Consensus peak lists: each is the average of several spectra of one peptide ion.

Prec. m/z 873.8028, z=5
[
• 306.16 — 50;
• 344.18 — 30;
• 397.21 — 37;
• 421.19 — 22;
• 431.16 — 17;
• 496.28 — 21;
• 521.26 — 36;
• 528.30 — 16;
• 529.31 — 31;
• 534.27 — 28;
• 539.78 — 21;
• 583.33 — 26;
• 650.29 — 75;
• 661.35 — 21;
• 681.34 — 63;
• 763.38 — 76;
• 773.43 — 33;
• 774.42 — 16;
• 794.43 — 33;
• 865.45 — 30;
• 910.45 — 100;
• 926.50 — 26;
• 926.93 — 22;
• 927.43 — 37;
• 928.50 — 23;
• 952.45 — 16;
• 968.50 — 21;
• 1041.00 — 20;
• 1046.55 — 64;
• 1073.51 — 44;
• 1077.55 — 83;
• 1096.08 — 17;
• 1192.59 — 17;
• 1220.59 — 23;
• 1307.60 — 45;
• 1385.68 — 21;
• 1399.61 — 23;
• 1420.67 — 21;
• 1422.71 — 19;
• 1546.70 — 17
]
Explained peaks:
- y(2), 306.16
- y(3), 421.19
- y(4), 534.27
- y(5), 681.34
- y(6), 794.43
- y(7), 865.45
- y(9), 1077.55
- y(10), 1192.59
- y(11), 1307.60
- y(12), 1420.67
- b(18)++, 927.43
- int(PDAL), 397.21
Possible sequences:
1. IVADGIDDPHFDASN[Deamidated]VGEYLQAAEVN[Deamidated]AMLDDPDALFIDMR: 90%
Monoisotopic mass: 4363.9777 Da
Intensity explained: 35%
Cleavages seen: 11 of 39
Source protein: tRNA uridine(34) hydroxylase (trhO, P24188)
Taxon: Escherichia coli
Residues the ladder does not order: I1-E18, Y19-M28, P32-D33, M39-R40

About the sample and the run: Biological source: Escherichia coli. Which fragmentation method? HCD.